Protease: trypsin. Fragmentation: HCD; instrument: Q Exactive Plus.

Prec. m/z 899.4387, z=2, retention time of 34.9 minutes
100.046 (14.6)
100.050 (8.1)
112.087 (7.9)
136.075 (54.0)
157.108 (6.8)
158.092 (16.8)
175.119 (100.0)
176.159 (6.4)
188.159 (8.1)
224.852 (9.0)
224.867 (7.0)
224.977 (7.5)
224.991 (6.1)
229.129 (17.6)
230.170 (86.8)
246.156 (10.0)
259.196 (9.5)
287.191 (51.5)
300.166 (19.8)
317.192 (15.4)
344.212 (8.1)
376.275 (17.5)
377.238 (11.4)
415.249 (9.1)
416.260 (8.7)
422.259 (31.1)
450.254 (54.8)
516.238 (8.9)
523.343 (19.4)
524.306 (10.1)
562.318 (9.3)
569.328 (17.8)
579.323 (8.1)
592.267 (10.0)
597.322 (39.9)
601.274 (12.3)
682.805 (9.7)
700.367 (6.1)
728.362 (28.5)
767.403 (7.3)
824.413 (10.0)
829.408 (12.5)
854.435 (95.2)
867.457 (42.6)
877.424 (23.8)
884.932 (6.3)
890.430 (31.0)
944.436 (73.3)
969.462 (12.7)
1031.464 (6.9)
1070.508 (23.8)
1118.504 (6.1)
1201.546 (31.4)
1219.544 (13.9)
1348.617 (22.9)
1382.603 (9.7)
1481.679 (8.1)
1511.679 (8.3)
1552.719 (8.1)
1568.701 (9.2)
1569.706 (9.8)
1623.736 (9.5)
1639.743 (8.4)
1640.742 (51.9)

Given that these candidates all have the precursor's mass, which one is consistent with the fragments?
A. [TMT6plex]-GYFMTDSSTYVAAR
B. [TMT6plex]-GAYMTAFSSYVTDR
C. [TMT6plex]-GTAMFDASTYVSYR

Pick A, [TMT6plex]-GYFMTDSSTYVAAR. b and y ions with a match: 25 for A, 5 for B and 4 for C.

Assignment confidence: near certain, 99%
Fragment ions: 112.087: imm R-NH3, 136.075: imm Y, 157.108: y1-H2O, 158.092: y1-NH3, 175.119: y1, 229.129: y2-NH3, 230.170: whole tag, 246.156: y2, 259.196: a1, 287.191: b1, 300.166: y3-NH3, 317.192: y3, 416.260: y4, 422.259: a2, 450.254: b2, 569.328: a3, 579.323: y5, 592.267: y11-H2O²⁺, 597.322: b3, 601.274: y11²⁺, 700.367: a4, 728.362: b4, 767.403: y7, 829.408: b5, 854.435: y8, 890.430: parent-H2O²⁺, 944.436: b6, 969.462: y9, 1031.464: b7, 1070.508: y10, 1118.504: b8, 1201.546: y11, 1219.544: b9, 1348.617: y12, 1382.603: b10, 1481.679: b11, 1511.679: y13, 1552.719: b12